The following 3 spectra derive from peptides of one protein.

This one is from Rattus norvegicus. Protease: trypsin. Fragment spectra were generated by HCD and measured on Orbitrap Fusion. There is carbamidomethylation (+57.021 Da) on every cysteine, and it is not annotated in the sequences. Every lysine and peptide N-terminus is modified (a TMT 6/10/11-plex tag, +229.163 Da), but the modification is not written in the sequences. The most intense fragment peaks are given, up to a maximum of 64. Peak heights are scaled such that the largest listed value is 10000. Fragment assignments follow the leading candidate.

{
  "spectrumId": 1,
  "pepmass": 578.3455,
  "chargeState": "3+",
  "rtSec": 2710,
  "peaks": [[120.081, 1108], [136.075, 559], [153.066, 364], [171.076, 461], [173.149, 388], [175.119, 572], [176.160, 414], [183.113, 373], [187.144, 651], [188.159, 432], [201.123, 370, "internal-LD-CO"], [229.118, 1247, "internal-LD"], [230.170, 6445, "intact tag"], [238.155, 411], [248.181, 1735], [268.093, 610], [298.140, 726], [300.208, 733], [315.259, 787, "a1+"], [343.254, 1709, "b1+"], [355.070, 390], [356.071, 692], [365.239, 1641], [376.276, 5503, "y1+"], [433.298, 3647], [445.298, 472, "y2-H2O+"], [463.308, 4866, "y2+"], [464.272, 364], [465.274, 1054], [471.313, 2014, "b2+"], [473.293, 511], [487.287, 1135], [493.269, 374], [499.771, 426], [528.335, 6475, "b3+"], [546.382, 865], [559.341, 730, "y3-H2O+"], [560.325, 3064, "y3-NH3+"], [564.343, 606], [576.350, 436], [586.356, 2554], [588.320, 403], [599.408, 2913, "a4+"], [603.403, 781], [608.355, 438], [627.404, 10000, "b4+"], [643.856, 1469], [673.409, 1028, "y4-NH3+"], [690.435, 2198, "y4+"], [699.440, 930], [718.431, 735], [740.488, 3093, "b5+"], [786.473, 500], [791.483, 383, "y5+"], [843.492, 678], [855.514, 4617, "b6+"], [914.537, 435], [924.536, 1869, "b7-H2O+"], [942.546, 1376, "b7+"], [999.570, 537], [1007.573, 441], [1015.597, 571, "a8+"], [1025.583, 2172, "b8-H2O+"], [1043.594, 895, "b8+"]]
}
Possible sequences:
#1 LQGVLDSTLNSK	99%

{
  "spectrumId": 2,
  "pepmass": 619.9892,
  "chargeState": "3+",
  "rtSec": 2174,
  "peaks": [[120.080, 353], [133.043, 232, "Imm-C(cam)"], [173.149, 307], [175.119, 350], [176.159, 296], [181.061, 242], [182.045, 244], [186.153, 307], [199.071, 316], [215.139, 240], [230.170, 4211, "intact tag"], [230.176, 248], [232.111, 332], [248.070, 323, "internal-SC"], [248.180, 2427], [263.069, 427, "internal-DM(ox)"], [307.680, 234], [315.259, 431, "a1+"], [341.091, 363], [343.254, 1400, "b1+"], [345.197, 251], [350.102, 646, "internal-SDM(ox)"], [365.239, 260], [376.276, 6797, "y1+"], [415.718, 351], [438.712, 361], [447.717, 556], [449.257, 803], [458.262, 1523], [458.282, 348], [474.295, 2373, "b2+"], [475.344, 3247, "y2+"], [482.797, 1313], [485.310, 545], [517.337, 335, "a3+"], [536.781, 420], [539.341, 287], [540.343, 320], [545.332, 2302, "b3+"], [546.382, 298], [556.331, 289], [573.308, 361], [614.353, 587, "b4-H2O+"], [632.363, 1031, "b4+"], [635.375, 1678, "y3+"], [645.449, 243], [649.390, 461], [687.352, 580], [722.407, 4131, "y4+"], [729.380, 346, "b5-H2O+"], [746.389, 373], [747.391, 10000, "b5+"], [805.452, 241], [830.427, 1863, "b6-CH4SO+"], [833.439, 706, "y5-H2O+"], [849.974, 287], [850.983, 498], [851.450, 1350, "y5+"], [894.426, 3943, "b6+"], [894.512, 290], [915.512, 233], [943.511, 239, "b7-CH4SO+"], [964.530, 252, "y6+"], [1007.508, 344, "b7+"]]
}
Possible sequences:
#1 LMASDM(ox)IESCVK	99%

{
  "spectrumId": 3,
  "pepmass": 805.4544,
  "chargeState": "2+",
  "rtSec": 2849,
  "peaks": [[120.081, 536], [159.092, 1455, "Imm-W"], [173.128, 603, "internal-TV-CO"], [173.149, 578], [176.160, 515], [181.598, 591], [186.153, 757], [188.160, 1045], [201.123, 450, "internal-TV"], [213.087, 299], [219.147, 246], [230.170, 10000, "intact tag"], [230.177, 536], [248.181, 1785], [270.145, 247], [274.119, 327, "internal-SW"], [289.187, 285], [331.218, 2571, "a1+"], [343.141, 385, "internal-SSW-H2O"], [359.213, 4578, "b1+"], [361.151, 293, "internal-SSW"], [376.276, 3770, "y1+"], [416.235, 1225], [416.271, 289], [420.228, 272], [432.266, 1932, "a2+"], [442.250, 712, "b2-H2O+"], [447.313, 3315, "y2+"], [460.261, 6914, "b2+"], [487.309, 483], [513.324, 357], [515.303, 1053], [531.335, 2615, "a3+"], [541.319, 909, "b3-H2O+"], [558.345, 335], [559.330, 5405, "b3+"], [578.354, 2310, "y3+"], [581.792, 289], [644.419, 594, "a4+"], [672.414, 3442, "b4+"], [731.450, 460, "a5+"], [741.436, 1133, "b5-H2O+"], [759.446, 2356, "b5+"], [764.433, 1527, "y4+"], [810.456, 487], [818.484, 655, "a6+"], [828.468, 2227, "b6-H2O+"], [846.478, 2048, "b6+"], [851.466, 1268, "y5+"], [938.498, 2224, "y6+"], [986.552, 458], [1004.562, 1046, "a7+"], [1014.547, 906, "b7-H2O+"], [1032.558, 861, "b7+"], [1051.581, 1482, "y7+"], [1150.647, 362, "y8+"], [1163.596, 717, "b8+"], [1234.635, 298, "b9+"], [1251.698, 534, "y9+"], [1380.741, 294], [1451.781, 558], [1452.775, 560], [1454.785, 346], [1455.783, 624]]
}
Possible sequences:
#1 ETVLSSWMAK	99%

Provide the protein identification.
Calcium-dependent secretion activator 1 (Cadps, Q62717).

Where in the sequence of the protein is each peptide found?
ETVLSSWMAK (229-238), LMASDMIESCVK (1034-1045), LQGVLDSTLNSK (1238-1249).

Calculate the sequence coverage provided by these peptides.
34 of 1289 residues (3%).